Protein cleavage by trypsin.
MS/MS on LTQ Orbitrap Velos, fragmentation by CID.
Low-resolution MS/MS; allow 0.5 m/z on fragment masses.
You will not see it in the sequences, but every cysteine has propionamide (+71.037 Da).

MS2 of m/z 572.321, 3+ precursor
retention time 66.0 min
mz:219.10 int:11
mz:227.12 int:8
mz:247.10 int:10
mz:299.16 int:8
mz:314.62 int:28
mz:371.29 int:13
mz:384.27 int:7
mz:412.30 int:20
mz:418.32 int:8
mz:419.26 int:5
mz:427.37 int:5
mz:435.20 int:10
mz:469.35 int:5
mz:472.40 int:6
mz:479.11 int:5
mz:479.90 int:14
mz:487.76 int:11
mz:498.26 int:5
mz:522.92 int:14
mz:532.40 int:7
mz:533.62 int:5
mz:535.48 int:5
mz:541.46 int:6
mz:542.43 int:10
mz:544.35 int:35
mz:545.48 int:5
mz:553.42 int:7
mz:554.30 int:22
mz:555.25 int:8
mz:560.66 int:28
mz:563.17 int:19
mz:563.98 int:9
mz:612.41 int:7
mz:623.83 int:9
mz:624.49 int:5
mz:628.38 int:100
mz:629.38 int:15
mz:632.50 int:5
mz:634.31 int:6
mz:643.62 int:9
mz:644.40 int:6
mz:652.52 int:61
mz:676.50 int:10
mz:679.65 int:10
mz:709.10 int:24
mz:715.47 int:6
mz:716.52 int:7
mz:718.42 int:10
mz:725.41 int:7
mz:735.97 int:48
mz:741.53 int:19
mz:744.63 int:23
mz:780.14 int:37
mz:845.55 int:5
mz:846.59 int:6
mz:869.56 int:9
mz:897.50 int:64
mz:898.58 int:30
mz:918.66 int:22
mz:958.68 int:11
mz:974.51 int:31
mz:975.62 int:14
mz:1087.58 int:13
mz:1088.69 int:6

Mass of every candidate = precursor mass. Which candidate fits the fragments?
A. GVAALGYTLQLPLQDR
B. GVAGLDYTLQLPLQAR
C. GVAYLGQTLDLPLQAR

The answer is A.

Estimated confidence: very strong, 99%
What each peak is:
299.16 → b4
314.62 → y5(2+)
371.29 → y6(2+)
384.27 → a5
412.30 → b5
418.32 → y3
435.20 → y7(2+)
469.35 → b6
487.76 → b10(2+)
535.48 → b11-H2O(2+)
542.43 → y9(2+)
544.35 → b11(2+)
623.83 → y10(2+)
628.38 → y5
629.38 → y5 isotope
632.50 → b7
643.62 → y11-H2O(2+)
652.52 → y11(2+)
709.10 → y12(2+)
715.47 → b8-H2O
741.53 → y6
744.63 → y13(2+)
780.14 → y14(2+)
846.59 → b9
869.56 → y7
974.51 → b10
975.62 → b10 isotope
1087.58 → b11
1088.69 → b11 isotope